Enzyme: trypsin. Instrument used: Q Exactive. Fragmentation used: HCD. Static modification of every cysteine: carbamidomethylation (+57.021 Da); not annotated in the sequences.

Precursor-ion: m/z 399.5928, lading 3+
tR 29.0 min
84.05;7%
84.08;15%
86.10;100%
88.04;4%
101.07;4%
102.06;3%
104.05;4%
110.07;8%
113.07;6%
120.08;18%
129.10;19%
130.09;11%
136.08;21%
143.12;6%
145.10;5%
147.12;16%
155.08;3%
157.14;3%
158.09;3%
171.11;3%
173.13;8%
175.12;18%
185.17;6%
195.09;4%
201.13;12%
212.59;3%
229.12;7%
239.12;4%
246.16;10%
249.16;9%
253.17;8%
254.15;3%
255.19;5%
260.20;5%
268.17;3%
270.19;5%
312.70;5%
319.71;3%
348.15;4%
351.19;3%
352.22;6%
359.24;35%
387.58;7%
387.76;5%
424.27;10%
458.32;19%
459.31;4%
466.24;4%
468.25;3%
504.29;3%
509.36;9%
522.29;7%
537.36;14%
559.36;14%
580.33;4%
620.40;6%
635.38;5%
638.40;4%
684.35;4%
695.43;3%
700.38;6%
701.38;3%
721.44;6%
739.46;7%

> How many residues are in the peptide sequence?
Its length is 11 residues.

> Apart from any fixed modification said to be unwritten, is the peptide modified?
No reportable modification.

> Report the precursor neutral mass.
1195.757 Da, obtained as 3 × (m/z − 1.00728).

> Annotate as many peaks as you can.
y1+: 175.12
y2+: 246.16
y3+: 359.24
y4+: 458.32
y5+: 559.36
b2+: 270.19
b4+: 424.27
b5+: 537.36
b6+: 638.40
b6++: 319.71
b7+: 739.46
y1-NH3+: 158.09
b2-NH3+: 253.17
b6-H2O+: 620.40
b7-H2O+: 721.44
a5+: 509.36
internal-GL-CO: 143.12
internal-PG: 155.08
internal-GL: 171.11
internal-TV-CO: 173.13
internal-TV: 201.13
internal-PGL: 268.17
immonium L/I: 86.10

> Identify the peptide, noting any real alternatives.
1. IRPGLTTVLAR - very high

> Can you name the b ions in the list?
b2, b4, b5, b6 and b7.

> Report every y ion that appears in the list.
y1, y2, y3, y4 and y5.

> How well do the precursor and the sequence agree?
Calculated m/z: 399.5873; error: +13.7 ppm.

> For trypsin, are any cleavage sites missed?
The peptide contains none.